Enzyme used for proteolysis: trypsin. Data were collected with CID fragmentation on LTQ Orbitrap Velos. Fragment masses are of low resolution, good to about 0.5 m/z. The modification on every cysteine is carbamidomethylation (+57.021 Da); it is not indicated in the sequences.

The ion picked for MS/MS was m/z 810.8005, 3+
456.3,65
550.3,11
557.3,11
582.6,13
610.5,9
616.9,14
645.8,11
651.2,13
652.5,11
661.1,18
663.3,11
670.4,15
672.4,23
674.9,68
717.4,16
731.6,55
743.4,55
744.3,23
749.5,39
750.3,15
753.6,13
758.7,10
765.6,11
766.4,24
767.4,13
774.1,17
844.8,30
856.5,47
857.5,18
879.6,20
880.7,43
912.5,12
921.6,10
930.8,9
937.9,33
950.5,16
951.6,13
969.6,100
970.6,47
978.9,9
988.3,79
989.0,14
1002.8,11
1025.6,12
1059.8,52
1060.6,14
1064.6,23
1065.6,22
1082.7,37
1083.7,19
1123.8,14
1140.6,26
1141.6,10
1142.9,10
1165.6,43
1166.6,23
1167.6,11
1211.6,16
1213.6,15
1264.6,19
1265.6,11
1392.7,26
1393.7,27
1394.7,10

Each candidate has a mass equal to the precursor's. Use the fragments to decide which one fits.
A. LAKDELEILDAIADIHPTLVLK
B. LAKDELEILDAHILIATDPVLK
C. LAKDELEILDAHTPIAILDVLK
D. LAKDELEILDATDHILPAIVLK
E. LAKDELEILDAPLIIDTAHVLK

Candidate B, LAKDELEILDAHILIATDPVLK. The b and y ion matches total 15 for A, 25 for B, 18 for C, 15 for D and 14 for E.

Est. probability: 99%
Labelled peaks:
m/z 456.3: y4
m/z 557.3: b5
m/z 610.5: y11 2+
m/z 645.8: y12 2+
m/z 670.4: b6
m/z 672.4: y6
m/z 674.9: b12 2+
m/z 731.6: b13 2+
m/z 743.4: y7
m/z 744.3: y7 isotope
m/z 749.5: y20 3+
m/z 844.8: b15 2+
m/z 856.5: y8
m/z 857.5: y8 isotope
m/z 912.5: b8
m/z 921.6: b17-H2O 2+
m/z 930.8: b17 2+
m/z 937.9: y17 2+
m/z 969.6: y9
m/z 970.6: y9 isotope
m/z 988.3: b18 2+
m/z 1025.6: b9
m/z 1059.8: y19 2+
m/z 1082.7: y10
m/z 1083.7: y10 isotope
m/z 1123.8: y20 2+
m/z 1140.6: b10
m/z 1141.6: b10 isotope
m/z 1211.6: b11